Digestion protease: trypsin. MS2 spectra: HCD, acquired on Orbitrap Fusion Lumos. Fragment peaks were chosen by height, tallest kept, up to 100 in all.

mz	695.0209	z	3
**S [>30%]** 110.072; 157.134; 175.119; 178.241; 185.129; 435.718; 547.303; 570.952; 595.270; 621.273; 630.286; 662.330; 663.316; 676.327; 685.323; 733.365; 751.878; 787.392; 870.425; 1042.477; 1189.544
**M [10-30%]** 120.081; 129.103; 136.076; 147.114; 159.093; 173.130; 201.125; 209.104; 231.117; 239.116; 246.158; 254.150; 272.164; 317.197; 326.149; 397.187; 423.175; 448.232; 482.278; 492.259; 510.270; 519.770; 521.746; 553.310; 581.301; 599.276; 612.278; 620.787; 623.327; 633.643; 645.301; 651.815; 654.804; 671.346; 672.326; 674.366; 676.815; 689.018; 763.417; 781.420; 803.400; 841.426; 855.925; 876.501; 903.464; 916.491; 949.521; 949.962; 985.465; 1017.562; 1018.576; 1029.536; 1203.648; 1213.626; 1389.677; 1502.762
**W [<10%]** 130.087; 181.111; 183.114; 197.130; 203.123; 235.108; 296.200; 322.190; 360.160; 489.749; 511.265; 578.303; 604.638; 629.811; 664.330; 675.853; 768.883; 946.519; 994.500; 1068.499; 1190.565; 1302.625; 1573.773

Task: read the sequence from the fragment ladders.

The precursor sits at m/z 695.0209 with charge 3+, so the neutral mass is 2082.041 Da.

y series, reading in from the C-terminus, initial value water plus a proton (19.018):
y1 175.119: +156.101 = R
y2 246.158: +71.039 = A
y3 317.197: +71.039 = A
y4 448.232: +131.035 = M
y5 547.303: +99.071 = V
y6 662.330: +115.027 = D
y7 733.365: +71.035 = A
y8 870.425: +137.060 = H
y9 985.465: +115.040 = D
y10 1042.477: +57.012 = G
y11 1189.544: +147.067 = F
y12 1302.625: +113.081 = L/I
y 1573.773: +271.148 = a gap, perhaps D + R
The gap from the last y ion to the whole peptide (MH+) is 509.28, which corresponds to a stretch of undetermined residues

b series, N-terminal end first, starting from the mass of a proton (1.007):
b2 185.129: +184.122 = a gap, perhaps A + L/I
b3 272.164: +87.035 = S
b5 510.270: +238.106 = a gap, perhaps H + T
b6 581.301: +71.031 = A
b8 781.420: +200.119 = a gap, perhaps L/I + S, or T + V
b 1213.626: +432.206 = a stretch of undetermined residues

Together the steps give <gap 184.122>S<gap 238.106>A<gap 200.119>LFGDHADVMAAR, with each open stretch written as its mass. Each L may be isoleucine.

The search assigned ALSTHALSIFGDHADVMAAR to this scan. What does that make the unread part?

184.122 = AL (calculated 184.121)
238.106 = TH (calculated 238.107)
200.119 = LS (calculated 200.116)
The peptide's calculated mass is 2082.032 Da.

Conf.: firm, 99%
Assigned peaks: [(110.072, "imm. H"), (120.081, "imm. F"), (157.134, "a2"), (173.130, "LS-CO internal"), (175.119, "y1"), (181.111, "HA-CO internal"), (183.114, "LS-H2O internal"), (185.129, "b2"), (201.125, "LS internal"), (203.123, "VM-CO internal"), (209.104, "HA internal"), (231.117, "VM internal"), (239.116, "TH internal"), (246.158, "y2"), (254.150, "b3-H2O"), (272.164, "b3"), (317.197, "y3"), (322.190, "HAL internal"), (326.149, "STH internal"), (397.187, "STHA internal"), (435.718, "y8(2+)"), (448.232, "y4"), (492.259, "b5-H2O"), (510.270, "b5"), (521.746, "y10(2+)"), (547.303, "y5"), (553.310, "a6"), (581.301, "b6"), (595.270, "y11(2+)"), (604.638, "y17(3+)"), (633.643, "y18(3+)"), (645.301, "y6-NH3"), (651.815, "y12(2+)"), (662.330, "y6"), (675.853, "b13(2+)"), (689.018, "precursor-H2O(3+)"), (733.365, "y7"), (751.878, "y14(2+)"), (763.417, "b8-H2O"), (768.883, "b15(2+)"), (781.420, "b8"), (787.392, "y15(2+)"), (855.925, "y16(2+)"), (870.425, "y8"), (876.501, "b9-H2O"), (949.962, "y18(2+)"), (985.465, "y9"), (1042.477, "y10"), (1189.544, "y11"), (1213.626, "b12"), (1302.625, "y12"), (1389.677, "y13"), (1502.762, "y14"), (1573.773, "y15")]